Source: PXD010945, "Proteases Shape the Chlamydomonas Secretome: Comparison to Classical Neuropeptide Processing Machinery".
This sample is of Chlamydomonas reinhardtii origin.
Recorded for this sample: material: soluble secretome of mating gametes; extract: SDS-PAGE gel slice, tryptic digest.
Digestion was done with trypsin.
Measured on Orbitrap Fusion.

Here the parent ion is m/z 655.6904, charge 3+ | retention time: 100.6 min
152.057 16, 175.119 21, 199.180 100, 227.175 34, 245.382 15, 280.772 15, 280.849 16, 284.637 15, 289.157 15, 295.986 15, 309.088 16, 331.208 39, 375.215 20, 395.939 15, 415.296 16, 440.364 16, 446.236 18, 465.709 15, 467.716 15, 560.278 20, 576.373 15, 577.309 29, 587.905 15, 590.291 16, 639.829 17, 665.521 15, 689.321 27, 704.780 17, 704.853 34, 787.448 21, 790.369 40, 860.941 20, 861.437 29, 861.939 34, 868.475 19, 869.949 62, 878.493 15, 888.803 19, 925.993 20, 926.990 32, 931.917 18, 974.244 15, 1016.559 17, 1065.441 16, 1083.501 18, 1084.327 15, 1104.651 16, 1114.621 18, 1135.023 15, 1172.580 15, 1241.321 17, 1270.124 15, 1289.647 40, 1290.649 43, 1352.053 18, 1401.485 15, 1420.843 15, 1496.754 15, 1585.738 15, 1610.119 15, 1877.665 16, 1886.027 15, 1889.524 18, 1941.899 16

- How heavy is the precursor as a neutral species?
  Neutral mass: 1964.049 Da; formula: (m/z − 1.00728) × 3.

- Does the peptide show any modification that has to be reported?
  The answer is no.

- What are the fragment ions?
    175.119 y1
  199.180 a2
  227.175 b2
  331.208 y3
  446.236 y4
  560.278 y5
  689.321 y6
  704.853 y13-H2O++
  790.369 y7
  860.941 y16-H2O++
  861.437 y16-NH3++
  861.939 y16-NH3++ isotope
  869.949 y16++
  1104.651 b10
  1289.647 y12
  1290.649 y12 isotope

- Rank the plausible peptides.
  LLQALHPLFAATENDGVR
Certainty: 99%

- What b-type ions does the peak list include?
  b2 and b10.

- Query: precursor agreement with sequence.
  +0.7 ppm, based on a calculated m/z of 655.6899.

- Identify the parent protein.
  Importin N-terminal domain-containing protein (CHLRE_12g490850v5, A0A2K3D245), residues 944 to 961.